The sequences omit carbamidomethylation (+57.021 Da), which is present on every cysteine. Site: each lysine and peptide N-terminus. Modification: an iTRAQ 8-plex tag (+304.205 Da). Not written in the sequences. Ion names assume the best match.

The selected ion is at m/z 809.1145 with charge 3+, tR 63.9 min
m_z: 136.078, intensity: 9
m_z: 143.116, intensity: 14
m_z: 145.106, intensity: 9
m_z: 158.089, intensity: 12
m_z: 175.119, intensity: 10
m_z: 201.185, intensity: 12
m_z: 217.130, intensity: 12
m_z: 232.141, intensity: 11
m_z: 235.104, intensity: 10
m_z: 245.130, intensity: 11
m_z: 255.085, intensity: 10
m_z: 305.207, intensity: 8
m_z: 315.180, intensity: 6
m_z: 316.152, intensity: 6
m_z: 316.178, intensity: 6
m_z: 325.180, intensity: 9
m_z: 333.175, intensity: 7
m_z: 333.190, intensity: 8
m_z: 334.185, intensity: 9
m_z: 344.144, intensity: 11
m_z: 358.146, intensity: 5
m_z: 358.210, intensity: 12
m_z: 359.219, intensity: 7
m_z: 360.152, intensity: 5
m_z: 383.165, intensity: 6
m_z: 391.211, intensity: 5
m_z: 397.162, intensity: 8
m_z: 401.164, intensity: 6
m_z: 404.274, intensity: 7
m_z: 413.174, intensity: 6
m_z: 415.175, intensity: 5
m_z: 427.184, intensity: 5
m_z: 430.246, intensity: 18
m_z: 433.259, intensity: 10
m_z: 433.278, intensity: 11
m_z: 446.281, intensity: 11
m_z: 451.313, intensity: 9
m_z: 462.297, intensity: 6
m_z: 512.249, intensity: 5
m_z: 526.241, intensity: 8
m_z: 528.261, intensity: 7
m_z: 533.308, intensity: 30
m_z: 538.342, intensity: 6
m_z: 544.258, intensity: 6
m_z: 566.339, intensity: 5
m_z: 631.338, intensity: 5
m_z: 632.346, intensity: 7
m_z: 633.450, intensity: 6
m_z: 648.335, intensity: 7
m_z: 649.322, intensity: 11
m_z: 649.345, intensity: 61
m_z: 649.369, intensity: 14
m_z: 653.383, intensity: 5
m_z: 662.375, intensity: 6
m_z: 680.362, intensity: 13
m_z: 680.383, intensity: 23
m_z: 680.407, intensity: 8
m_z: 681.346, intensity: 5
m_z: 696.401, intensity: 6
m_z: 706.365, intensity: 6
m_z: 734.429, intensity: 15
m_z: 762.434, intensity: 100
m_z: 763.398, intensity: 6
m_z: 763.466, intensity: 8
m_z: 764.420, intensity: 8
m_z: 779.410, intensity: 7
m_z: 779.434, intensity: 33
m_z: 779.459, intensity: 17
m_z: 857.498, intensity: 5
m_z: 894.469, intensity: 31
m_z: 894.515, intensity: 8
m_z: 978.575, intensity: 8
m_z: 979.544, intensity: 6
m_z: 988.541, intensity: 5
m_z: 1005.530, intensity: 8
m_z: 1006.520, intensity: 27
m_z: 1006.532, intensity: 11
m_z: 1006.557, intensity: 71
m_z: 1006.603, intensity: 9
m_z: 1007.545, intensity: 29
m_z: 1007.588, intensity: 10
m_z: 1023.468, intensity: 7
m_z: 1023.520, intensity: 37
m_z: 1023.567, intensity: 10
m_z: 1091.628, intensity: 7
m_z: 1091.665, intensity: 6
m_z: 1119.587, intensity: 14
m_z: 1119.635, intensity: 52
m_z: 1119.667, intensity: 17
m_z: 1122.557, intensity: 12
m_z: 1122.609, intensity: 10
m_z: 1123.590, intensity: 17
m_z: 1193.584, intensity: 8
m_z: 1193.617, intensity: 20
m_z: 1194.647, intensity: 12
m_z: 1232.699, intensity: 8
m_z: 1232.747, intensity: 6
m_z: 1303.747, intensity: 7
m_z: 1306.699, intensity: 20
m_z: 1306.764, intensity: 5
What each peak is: 175.119 (y1+), 232.141 (y2+), 245.130 (internal-PF), 315.180 (y3-H2O+), 333.190 (y3+), 344.144 (internal-VED), 358.210 (internal-LPF), 433.278 (b1+), 446.281 (y4+), 512.249 (y9++), 533.308 (y5+), 631.338 (b3-H2O+), 649.345 (b3+), 680.383 (y6+), 762.434 (b4+), 779.434 (y7+), 894.469 (y8+), 988.541 (b6-H2O+), 1006.557 (b6+), 1023.520 (y9+), 1119.635 (b7+), 1122.557 (y10+), 1193.617 (y11+), 1232.699 (b8+), 1303.747 (b9+), 1306.699 (y12+)
Possible sequences:
1. QTDLPFLLAVEDVFSITGR [0.99]
Formula: C104[13C]7H177N26[15N]O33; Theoretical neutral mass: 2424.3207 Da; Precursor error: +0.4 ppm; Share of listed intensity explained: 48%; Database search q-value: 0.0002

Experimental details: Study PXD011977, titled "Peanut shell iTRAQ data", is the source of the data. Sample source (organism): Arachis hypogaea. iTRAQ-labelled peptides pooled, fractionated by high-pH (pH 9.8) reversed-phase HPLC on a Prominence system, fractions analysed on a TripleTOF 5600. Sample conditions: run type: fraction series; material: shell; extract: high-pH reversed-phase peptide fraction; itraq channels: mixed treatment conditions. Proteolysis was carried out with trypsin. MS instrument: TripleTOF 5600.